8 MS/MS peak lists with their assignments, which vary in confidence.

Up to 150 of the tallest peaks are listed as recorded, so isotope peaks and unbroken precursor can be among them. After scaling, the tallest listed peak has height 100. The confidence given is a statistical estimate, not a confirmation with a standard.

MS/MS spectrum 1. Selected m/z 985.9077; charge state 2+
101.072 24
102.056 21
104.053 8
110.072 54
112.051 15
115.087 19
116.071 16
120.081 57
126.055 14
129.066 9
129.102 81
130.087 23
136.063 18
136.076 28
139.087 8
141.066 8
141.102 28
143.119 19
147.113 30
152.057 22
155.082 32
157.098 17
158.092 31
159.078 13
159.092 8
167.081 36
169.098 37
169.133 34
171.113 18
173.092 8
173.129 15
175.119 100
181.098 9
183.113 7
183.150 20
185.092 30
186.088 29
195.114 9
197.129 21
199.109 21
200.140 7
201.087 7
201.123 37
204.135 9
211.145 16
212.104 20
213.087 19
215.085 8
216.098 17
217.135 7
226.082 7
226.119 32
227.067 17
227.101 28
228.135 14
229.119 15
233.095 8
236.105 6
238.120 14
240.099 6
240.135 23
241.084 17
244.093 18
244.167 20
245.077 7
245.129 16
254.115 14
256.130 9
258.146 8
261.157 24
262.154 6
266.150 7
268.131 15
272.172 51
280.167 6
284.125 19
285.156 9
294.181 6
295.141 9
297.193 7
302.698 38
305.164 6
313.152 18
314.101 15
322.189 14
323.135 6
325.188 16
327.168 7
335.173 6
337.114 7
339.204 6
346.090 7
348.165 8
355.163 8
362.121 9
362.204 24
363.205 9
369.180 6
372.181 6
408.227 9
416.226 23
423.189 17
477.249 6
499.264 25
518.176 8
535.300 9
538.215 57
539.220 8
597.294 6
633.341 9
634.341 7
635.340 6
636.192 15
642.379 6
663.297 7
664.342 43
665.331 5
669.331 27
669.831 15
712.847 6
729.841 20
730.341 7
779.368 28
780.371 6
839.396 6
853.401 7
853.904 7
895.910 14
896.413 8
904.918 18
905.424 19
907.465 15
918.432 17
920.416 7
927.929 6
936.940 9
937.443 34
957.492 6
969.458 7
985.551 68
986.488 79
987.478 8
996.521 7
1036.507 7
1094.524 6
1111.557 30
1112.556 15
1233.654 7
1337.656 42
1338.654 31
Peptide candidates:
1) MTM(ox)SS(ph)PEGFKDENVFR (favoured, 70%)
2) MTM(ox)S(ph)SPEGFKDENVFR (outside chance, 20%)
Measured neutral mass: 1969.801 Da
Marked peaks for the leading candidate:
102.056 imm(E)
104.053 imm(M)
120.081 imm(F)
158.092 y(1)-NH3
175.119 y(1)
215.085 b(2)-H2O
233.095 b(2)
284.125 int. PEG
305.164 y(2)-NH3
322.189 y(2)
362.121 b(3)-H2O
535.300 y(4)
664.342 y(5)
669.331 y(11)²⁺
669.831 y(11)²⁺ isotope
779.368 y(6)
780.371 y(6) isotope
907.465 y(7)
1094.524 y(9)-NH3
1111.557 y(9)
1112.556 y(9) isotope
1337.656 y(11)
1338.654 y(11) isotope

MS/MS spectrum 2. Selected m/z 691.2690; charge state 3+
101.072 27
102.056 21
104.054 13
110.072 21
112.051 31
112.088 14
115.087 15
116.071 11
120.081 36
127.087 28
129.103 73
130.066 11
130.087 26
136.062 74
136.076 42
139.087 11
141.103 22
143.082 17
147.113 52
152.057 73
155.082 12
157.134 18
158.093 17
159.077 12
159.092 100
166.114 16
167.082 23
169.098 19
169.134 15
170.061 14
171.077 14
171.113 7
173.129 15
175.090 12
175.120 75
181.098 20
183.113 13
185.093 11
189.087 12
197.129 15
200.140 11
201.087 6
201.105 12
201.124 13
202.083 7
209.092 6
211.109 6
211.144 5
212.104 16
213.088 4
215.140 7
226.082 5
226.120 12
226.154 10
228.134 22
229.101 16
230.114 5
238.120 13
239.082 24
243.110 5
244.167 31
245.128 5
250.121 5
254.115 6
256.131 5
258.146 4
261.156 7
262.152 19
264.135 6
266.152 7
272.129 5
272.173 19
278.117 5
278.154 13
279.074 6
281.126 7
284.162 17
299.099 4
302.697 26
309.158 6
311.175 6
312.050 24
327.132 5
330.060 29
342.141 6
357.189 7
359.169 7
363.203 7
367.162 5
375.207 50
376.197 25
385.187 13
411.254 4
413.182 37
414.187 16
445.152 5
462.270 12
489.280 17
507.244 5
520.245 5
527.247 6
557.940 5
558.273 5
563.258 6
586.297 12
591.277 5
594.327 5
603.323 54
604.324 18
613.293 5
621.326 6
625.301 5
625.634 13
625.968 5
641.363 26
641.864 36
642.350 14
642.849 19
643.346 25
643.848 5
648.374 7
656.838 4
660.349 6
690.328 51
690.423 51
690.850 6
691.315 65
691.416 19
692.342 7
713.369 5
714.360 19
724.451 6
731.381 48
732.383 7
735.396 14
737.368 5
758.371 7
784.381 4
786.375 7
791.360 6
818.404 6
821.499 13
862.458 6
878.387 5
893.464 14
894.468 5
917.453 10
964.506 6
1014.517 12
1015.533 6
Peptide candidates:
1) LNDS(ph)NDDDDAWQNINSR (secure, 99%)
Modified residues: phosphorylation on S4 | Elemental formula: C79H119N26O38P | Intensity explained: 21% | Backbone bonds with an ion: 8 of 16 | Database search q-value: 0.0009 | Measured neutral mass: 2070.785 Da
Marked peaks:
101.072 imm(Q)
112.088 imm(R-NH3)
158.093 y(1)-NH3
159.092 imm(W)
175.120 y(1)
200.140 a(2)
211.109 b(2)-NH3
228.134 b(2)
245.128 y(2)-NH3
262.152 y(2)
357.189 y(6)-H2O²⁺
359.169 y(3)-NH3
376.197 y(3)
489.280 y(4)
586.297 y(5)-NH3
603.323 y(5)
604.324 y(5) isotope
713.369 y(6)-H2O
714.360 y(6)-NH3
731.381 y(6)
732.383 y(6) isotope
917.453 y(7)

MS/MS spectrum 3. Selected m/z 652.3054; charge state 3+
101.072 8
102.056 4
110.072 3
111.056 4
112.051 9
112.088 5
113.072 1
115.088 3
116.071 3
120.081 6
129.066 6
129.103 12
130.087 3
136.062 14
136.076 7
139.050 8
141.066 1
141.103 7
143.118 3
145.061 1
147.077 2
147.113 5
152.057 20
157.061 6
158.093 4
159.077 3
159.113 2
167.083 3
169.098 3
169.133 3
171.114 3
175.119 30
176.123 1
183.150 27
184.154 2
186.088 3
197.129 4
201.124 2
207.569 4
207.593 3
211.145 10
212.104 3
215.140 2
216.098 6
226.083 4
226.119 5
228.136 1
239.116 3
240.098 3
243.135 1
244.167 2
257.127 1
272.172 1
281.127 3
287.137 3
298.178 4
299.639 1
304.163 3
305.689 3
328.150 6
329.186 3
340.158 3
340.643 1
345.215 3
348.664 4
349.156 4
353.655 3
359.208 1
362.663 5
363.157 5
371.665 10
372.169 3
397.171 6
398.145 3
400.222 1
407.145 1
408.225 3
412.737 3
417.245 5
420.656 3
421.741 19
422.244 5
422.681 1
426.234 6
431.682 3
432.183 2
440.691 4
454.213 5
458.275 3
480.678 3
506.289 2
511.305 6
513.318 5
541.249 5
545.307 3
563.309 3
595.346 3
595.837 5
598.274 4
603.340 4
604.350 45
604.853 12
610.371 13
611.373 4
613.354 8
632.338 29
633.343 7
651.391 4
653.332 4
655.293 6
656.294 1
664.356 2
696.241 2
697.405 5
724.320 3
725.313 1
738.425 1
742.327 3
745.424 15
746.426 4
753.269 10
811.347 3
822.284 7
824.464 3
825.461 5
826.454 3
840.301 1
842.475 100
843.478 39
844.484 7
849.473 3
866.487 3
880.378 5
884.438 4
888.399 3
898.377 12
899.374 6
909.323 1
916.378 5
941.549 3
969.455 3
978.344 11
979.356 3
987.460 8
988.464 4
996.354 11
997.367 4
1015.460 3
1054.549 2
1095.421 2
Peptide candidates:
1) RNNS(ph)SGGSSSVPLSQIER (favoured, 65%)
2) RNNSS(ph)GGSSSVPLSQIER (outside chance, 30%)
Measured neutral mass: 1953.894 Da
Marked peaks for the leading candidate:
101.072 imm(Q)
102.056 imm(E)
112.088 imm(R-NH3)
145.061 int. SG
158.093 y(1)-NH3
169.133 int. VP-CO
175.119 y(1)
176.123 y(1) isotope
183.150 int. PL-CO
184.154 int. PL-CO isotope
197.129 int. VP
201.124 int. LS
211.145 int. PL
215.140 int. IE-CO
216.098 int. SQ
243.135 int. IE
287.137 y(2)-NH3
298.178 int. PLS
299.639 b(6)-H3PO4²⁺
304.163 y(2)
328.150 b(7)-H3PO4²⁺
371.665 b(8)-H3PO4²⁺
372.169 b(8)-H3PO4²⁺ isotope
400.222 y(3)-NH3
412.737 y(7)-H2O²⁺
417.245 y(3)
420.656 b(8)²⁺
421.741 y(7)²⁺
422.244 y(7)²⁺ isotope
426.234 int. PLSQ
454.213 b(4)-H3PO4
541.249 b(5)-H3PO4
545.307 y(4)
598.274 b(6)-H3PO4
632.338 y(5)
633.343 y(5) isotope
655.293 b(7)-H3PO4
656.294 b(7)-H3PO4 isotope
696.241 b(6)
742.327 b(8)-H3PO4
745.424 y(6)
746.426 y(6) isotope
753.269 b(7)
822.284 b(8)-H2O
824.464 y(7)-H2O
825.461 y(7)-NH3
840.301 b(8)
842.475 y(7)
843.478 y(7) isotope
844.484 y(7) 2nd isotope
909.323 b(9)-H2O
916.378 b(10)-H3PO4
941.549 y(8)
996.354 b(10)-H2O
1015.460 b(11)-H3PO4
1095.421 b(11)-H2O

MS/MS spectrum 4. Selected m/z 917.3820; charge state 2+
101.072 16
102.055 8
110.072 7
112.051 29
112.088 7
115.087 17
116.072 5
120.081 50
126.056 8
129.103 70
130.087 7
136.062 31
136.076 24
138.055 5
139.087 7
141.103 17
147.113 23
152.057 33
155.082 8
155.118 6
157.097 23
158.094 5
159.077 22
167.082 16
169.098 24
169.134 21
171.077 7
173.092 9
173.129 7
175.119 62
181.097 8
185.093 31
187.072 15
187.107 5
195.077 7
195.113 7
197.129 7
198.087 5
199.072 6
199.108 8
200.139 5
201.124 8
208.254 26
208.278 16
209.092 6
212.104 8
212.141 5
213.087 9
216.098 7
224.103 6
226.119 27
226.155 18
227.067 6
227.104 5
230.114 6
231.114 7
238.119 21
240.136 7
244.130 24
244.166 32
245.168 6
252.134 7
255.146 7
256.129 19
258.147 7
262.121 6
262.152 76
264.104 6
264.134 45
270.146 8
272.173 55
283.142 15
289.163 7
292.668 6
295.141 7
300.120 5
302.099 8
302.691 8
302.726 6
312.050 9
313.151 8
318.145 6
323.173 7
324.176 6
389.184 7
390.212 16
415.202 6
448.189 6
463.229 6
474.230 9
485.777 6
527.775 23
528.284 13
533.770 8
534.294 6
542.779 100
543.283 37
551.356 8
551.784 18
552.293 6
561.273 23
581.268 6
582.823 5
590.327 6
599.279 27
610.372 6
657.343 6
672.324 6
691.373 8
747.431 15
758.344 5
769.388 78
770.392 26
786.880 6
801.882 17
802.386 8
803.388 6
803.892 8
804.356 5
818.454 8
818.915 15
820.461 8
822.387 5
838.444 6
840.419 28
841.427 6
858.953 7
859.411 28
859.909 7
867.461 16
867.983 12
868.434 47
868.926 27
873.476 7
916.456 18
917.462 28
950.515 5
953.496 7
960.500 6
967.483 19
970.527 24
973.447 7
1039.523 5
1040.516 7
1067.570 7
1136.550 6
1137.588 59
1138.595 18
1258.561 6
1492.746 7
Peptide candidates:
1) SPAESENS(ph)NFTSISQR (uncertain, 60%)
2) SPAES(ph)ENSNFTSISQR (outside chance, 25%)
3) something unlisted (outside chance, 15%)
Measured neutral mass: 1832.749 Da
Marked peaks for the leading candidate:
101.072 imm(Q)
102.055 imm(E)
112.088 imm(R-NH3)
120.081 imm(F)
157.097 a(2)
158.094 y(1)-NH3
167.082 b(2)-H2O
175.119 y(1)
185.093 b(2)
238.119 b(3)-H2O
256.129 b(3)
390.212 y(3)
590.327 y(5)
691.373 y(6)
838.444 y(7)

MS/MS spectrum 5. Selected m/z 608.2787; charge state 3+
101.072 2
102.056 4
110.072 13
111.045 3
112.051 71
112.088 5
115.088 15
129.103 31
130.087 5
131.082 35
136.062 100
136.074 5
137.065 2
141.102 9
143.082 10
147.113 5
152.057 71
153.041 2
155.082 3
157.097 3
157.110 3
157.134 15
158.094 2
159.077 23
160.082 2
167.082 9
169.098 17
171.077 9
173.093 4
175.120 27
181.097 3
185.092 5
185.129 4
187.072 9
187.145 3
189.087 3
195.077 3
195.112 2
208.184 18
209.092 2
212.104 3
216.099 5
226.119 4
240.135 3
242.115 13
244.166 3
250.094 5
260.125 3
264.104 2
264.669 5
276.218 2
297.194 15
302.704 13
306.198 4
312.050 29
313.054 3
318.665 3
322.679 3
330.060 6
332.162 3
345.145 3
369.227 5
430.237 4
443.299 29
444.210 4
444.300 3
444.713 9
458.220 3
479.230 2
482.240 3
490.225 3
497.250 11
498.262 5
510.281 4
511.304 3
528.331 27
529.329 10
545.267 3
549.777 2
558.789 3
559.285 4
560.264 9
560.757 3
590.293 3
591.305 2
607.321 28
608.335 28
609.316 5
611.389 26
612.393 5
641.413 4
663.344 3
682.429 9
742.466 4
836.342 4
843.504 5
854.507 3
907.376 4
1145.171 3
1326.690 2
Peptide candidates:
1) SAGEIS(ph)NDDTAAPAPAKK (probable, 90%)
2) SAGEISNDDT(ph)AAPAPAKK (outside chance, 10%)
Modified residues: phosphorylation on S6 | Elemental formula: C72H120N21O32P | Intensity explained: 20% | Backbone bonds with an ion: 9 of 17 | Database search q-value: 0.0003 | Measured neutral mass: 1821.814 Da
Marked peaks for the leading candidate:
102.056 imm(E)
129.103 y(1)-H2O
130.087 y(1)-NH3
131.082 a(2)
147.113 y(1)
159.077 b(2)
160.082 b(2) isotope
216.099 b(3)
306.198 y(6)²⁺
345.145 b(4)
443.299 y(4)
444.300 y(4) isotope
458.220 b(5)
611.389 y(6)
612.393 y(6) isotope
682.429 y(7)
854.507 y(9)

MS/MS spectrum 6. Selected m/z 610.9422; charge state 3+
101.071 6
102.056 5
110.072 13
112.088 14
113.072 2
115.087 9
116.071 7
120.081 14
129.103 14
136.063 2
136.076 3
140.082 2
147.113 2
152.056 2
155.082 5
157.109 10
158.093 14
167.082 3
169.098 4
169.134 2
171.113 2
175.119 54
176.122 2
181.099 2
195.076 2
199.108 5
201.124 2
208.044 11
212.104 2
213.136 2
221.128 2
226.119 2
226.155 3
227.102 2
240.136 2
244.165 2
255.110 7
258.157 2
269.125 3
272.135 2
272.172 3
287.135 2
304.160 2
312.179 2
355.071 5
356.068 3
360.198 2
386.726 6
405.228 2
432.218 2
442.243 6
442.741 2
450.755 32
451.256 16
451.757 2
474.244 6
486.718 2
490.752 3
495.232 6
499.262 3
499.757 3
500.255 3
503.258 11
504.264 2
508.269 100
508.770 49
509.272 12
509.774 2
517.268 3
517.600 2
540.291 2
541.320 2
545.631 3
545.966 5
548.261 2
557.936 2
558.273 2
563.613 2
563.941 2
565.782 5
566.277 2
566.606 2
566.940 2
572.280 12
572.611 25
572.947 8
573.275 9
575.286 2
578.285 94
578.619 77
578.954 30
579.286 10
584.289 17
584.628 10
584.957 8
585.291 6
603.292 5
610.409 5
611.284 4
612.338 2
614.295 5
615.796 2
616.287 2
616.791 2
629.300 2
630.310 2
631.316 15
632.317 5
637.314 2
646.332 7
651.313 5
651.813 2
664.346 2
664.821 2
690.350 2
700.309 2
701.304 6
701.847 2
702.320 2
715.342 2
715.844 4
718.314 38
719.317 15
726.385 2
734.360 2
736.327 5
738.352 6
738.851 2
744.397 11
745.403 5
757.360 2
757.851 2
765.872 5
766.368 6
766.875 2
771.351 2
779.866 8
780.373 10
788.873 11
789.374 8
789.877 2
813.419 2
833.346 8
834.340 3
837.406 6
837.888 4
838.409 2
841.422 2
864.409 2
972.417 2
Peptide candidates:
1) RTFS(ph)EDDRIQAQER (secure, 98%)
Modified residues: phosphorylation on S4 | Elemental formula: C71H116N25O30P | Intensity explained: 68% | Backbone bonds with an ion: 12 of 13 | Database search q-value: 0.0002 | Measured neutral mass: 1829.805 Da
Marked peaks:
101.071 imm(Q)
102.056 imm(E)
112.088 imm(R-NH3)
120.081 imm(F)
157.109 y(1)-H2O
158.093 y(1)-NH3
175.119 y(1)
176.122 y(1) isotope
258.157 b(2)
272.135 int. DR
287.135 y(2)-NH3
304.160 y(2)
405.228 b(3)
432.218 y(3)
442.243 y(7)-NH3²⁺
442.741 y(7)-NH3²⁺ isotope
450.755 y(7)²⁺
451.256 y(7)²⁺ isotope
451.757 y(7)²⁺ 2nd isotope
474.244 b(4)-H3PO4
495.232 b(8)-H3PO4²⁺
499.262 y(8)-H2O²⁺
499.757 y(8)-NH3²⁺
500.255 y(8)-NH3²⁺ isotope
503.258 y(4)
504.264 y(4) isotope
508.269 y(8)²⁺
508.770 y(8)²⁺ isotope
509.272 y(8)²⁺ 2nd isotope
509.774 y(8)²⁺ 3rd isotope
565.782 y(9)²⁺
578.285 parent-H3PO4³⁺
578.619 parent-H3PO4³⁺ isotope
578.954 parent-H3PO4³⁺ 2nd isotope
579.286 parent-H3PO4³⁺ 3rd isotope
603.292 b(5)-H3PO4
614.295 y(5)-NH3
615.796 b(10)-H3PO4²⁺
630.310 y(10)²⁺
631.316 y(5)
632.317 y(5) isotope
651.313 b(11)-H3PO4²⁺
651.813 b(11)-H3PO4²⁺ isotope
664.821 y(11)-H3PO4²⁺
700.309 b(11)²⁺
715.342 b(12)-H3PO4²⁺
718.314 b(6)-H3PO4
719.317 b(6)-H3PO4 isotope
726.385 y(6)-H2O
738.352 y(12)-H3PO4²⁺
738.851 y(12)-H3PO4²⁺ isotope
744.397 y(6)
745.403 y(6) isotope
779.866 b(13)-H3PO4²⁺
780.373 b(13)-H3PO4²⁺ isotope
788.873 y(13)-H3PO4²⁺
789.374 y(13)-H3PO4²⁺ isotope
789.877 y(13)-H3PO4²⁺ 2nd isotope
833.346 b(7)-H3PO4

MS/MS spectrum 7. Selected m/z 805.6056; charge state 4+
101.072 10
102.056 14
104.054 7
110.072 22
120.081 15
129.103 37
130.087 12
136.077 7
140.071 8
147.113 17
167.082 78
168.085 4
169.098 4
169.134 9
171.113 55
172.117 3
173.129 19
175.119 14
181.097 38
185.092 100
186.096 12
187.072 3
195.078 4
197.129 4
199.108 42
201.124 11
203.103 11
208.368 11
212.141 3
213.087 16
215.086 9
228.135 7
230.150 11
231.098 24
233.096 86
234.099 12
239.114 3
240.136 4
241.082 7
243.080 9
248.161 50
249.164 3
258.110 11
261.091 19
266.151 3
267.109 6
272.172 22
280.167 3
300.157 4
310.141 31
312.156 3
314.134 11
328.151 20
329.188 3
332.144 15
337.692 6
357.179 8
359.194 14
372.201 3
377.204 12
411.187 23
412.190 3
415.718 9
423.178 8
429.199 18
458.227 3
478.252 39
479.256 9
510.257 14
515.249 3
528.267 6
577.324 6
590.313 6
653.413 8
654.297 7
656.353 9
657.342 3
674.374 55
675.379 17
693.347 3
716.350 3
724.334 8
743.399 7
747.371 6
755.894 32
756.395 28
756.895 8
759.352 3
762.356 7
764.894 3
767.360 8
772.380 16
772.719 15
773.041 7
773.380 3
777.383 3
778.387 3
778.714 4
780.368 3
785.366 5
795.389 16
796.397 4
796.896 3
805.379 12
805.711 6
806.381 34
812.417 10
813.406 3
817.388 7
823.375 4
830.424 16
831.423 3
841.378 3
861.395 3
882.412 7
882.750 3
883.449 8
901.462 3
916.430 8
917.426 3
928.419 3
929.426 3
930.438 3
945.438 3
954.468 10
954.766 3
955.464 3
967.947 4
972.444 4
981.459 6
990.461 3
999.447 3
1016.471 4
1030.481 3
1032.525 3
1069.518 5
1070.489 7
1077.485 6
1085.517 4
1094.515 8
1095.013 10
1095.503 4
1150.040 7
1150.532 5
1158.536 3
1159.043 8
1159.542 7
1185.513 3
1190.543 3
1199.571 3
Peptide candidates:
1) EMPTETVQEVTHEHEKEDAASS(ph)PVTETK (probable, 85%)
2) something unlisted (outside chance, 15%)
Modified residues: phosphorylation on S22 | Elemental formula: C130H208N35O56PS | Intensity explained: 38% | Backbone bonds with an ion: 12 of 27 | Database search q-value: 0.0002 | Measured neutral mass: 3218.393 Da
Marked peaks:
101.072 imm(Q)
102.056 a(1)
104.054 imm(M)
110.072 imm(H)
129.103 y(1)-H2O
130.087 y(1)-NH3
147.113 y(1)
230.150 y(2)-H2O
233.096 a(2)
234.099 a(2) isotope
243.080 b(2)-H2O
248.161 y(2)
249.164 y(2) isotope
258.110 int. DAA
261.091 b(2)
310.141 int. PTE-H2O
314.134 int. TET-H2O
328.151 int. PTE
332.144 int. TET
337.692 y(6)²⁺
357.179 int. VQE
359.194 y(3)-H2O
372.201 y(7)-H3PO4²⁺
377.204 y(3)
415.718 y(8)-H3PO4²⁺
429.199 int. PTET
458.227 int. ETVQ
478.252 y(4)
479.256 y(4) isotope
528.267 int. PTETV
577.324 y(5)
657.342 y(6)-NH3
674.374 y(6)
675.379 y(6) isotope
743.399 y(7)-H3PO4
830.424 y(8)-H3PO4
831.423 y(8)-H3PO4 isotope
841.378 y(7)
901.462 y(9)-H3PO4
954.766 y(25)³⁺
999.447 y(9)
1070.489 y(10)
1185.513 y(11)

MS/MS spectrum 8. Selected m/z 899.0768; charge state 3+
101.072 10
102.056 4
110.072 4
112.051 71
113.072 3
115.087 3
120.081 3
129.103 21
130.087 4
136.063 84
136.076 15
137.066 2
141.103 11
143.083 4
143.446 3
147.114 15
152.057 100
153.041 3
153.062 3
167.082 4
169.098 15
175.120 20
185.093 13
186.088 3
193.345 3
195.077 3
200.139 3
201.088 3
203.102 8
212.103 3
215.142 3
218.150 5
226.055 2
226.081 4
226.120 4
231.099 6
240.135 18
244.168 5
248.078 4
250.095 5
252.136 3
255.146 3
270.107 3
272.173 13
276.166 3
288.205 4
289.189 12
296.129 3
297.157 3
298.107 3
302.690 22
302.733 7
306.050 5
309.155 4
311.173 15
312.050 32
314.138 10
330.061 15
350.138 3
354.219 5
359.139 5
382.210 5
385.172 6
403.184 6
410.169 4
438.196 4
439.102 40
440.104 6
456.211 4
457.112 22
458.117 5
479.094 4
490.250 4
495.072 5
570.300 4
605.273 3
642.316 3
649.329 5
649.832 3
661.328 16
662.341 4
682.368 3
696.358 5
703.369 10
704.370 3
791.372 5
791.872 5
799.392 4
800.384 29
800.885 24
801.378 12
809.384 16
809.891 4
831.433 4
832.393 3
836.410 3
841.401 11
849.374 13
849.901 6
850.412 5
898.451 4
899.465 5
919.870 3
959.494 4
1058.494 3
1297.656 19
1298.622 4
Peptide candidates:
1) TTEAAPAAAASTEQPAASS(ph)AQGEEVAAK (uncertain, 45%)
2) TTEAAPAAAASTEQPAAS(ph)SAQGEEVAAK (uncertain, 40%)
Measured neutral mass: 2694.209 Da
Marked peaks for the leading candidate:
101.072 imm(Q)
102.056 imm(E)
129.103 y(1)-H2O
130.087 y(1)-NH3
147.114 y(1)
185.093 b(2)-H2O
200.139 y(2)-H2O
203.102 b(2)
218.150 y(2)
289.189 y(3)
314.138 b(3)-H2O
385.172 b(4)-H2O
403.184 b(4)
456.211 b(5)-H2O
605.273 y(12)-H2O²⁺
642.316 b(7)
649.329 y(14)-H3PO4²⁺
649.832 y(14)-H3PO4²⁺ isotope
703.369 y(7)
704.370 y(7) isotope
831.433 y(8)
1297.656 y(14)-H3PO4

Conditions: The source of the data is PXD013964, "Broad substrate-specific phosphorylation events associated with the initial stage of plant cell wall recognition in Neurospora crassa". Sample origin: Neurospora crassa. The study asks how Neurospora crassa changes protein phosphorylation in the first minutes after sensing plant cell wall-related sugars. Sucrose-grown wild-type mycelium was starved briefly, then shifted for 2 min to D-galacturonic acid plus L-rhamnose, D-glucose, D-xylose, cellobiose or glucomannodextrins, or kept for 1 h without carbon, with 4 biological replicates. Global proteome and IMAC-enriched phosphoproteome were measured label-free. enzyme=trypsin. Measured on Q Exactive.